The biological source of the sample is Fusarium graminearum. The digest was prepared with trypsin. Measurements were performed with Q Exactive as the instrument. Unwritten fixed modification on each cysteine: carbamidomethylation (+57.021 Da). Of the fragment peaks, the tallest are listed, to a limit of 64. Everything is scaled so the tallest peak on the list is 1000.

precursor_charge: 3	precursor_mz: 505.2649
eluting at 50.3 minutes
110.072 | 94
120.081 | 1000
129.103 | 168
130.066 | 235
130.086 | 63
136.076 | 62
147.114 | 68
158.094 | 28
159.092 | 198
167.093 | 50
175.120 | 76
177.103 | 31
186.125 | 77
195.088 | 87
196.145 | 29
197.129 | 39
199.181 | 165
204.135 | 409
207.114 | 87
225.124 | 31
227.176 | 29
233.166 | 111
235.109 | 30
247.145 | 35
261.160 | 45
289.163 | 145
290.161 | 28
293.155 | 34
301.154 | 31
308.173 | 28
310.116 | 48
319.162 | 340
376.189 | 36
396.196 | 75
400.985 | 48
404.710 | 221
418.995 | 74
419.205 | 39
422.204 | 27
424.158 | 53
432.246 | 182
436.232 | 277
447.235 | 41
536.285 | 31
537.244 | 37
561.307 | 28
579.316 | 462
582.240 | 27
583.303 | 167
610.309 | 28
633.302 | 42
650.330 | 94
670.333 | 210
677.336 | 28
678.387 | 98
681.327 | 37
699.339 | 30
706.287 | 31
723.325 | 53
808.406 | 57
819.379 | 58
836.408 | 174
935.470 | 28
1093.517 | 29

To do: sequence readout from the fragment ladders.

The precursor appears at m/z 505.2649 with charge 3+; its neutral mass is 1512.773 Da.

y-ion ladder, read starting at the C-terminus, from H2O plus a proton (19.018):
y1 147.114: +128.096 = K
y2 204.135: +57.021 = G
y3 319.162: +115.027 = D
y4 432.246: +113.084 = L/I
y5 579.316: +147.070 = F
y6 678.387: +99.071 = V
Remainder from the last y ion to MH+: 835.39 = residues not identified by this step

b series read N-terminus first; origin at a proton (1.007):
b2 227.176: +226.169 = maybe L/I + L/I
b(n) 536.285: +309.109 = residues not identified by this step
b(n) 650.330: +114.045 = N
b(n) 836.408: +186.078 = W
b(n) 935.470: +99.062 = V

Reading, N- to C-terminus: <gap 226.169><gap 309.109>NWVFLDGK (unresolved stretches are given as masses). L stands for leucine or isoleucine, which have the same mass.

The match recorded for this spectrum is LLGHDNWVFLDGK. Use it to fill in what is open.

LL accounts for the 226.169 gap (calc. 226.168).
GHD accounts for the 309.109 gap (calc. 309.107).
The whole peptide comes to 1512.773 Da, against 1512.773 measured.

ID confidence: almost certain
Identified fragments: 147.11 = y1 +K, 204.14 = y2 +G, 319.16 = y3 +D, 432.25 = y4 +L, 579.32 = y5 +F, 290.16 = y5++, 678.39 = y6 +V, 227.18 = b2 +LL, 536.29 = b5 +GHD, 650.33 = b6 +N, 836.41 = b7 +W, 935.47 = b8 +V, 129.10 = y1-H2O, 130.09 = y1-NH3, 186.13 = y2-H2O, 301.15 = y3-H2O, 561.31 = y5-H2O, 633.30 = b6-NH3, 819.38 = b7-NH3, 199.18 = a2, 167.09 = int(GH-CO), 195.09 = int(GH), 233.17 = int(FL-CO), 247.15 = int(VF), 261.16 = int(FL), 308.17 = int(LGH), 310.12 = int(GHD), 376.19 = int(FLD), 424.16 = int(GHDN), 110.07 = immonium H, 120.08 = immonium F, 159.09 = immonium W
Looks chimeric with: QLQSAGGGFSFFGGR, 3+, precursor 505.92. Ions: 175.12 = y1, 289.16 = y3, 436.23 = y4, 583.30 = y5, 670.33 = y6